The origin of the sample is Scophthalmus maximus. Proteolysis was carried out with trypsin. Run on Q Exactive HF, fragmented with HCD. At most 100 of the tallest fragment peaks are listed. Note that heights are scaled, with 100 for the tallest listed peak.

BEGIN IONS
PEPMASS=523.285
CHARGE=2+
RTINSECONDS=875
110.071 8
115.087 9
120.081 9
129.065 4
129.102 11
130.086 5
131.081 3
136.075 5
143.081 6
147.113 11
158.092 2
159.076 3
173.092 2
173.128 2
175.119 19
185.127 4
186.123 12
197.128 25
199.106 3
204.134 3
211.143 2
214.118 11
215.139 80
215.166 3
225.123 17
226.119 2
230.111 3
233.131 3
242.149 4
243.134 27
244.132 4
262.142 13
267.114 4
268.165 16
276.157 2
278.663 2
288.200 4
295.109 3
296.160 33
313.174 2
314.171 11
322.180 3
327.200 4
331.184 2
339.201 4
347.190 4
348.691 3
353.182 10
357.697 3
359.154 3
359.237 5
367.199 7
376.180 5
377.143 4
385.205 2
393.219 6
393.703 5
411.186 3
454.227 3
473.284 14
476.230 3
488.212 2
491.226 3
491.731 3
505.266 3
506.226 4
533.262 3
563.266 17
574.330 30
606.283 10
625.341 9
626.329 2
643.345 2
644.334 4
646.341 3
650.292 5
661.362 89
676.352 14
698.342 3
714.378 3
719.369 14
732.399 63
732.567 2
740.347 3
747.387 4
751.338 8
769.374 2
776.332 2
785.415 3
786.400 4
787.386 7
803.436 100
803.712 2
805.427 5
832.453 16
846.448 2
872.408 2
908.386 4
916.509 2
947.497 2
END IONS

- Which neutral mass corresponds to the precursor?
  With 1.00728 as the proton mass, (m/z − 1.00728) × 2 = 1044.555 Da.

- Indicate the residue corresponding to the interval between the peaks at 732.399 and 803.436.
  Delta = 71.037; match: alanine (A) (residue mass 71.037).

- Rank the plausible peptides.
  1. ELAASTNALR	0.99

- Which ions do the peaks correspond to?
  [(115.087, "int(AA-CO)"), (131.081, "int(AS-CO)"), (143.081, "int(AA)"), (158.092, "y1-NH3+"), (159.076, "int(AS)"), (175.119, "y1+"), (185.127, "int(LA)"), (215.139, "a2+"), (225.123, "b2-H2O+"), (230.111, "int(AAS)"), (243.134, "b2+"), (278.663, "y5-H2O++"), (288.200, "y2+"), (296.160, "b3-H2O+"), (314.171, "b3+"), (322.180, "y6-H2O++"), (331.184, "y6++"), (357.697, "y7-H2O++"), (359.237, "y3+"), (367.199, "b4-H2O+"), (385.205, "b4+"), (393.219, "y8-H2O++"), (454.227, "b5-H2O+"), (473.284, "y4+"), (574.330, "y5+"), (643.345, "y6-H2O+"), (644.334, "y6-NH3+"), (661.362, "y6+"), (732.399, "y7+"), (803.436, "y8+")]

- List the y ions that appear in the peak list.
  y1, y2, y3, y4, y5, y6, y7 and y8.

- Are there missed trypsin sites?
  No.

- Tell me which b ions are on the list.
  b2, b3 and b4.

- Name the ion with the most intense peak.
  At m/z 803.436: y8+, corresponding to the last 8 residues (AASTNALR), charge 1+.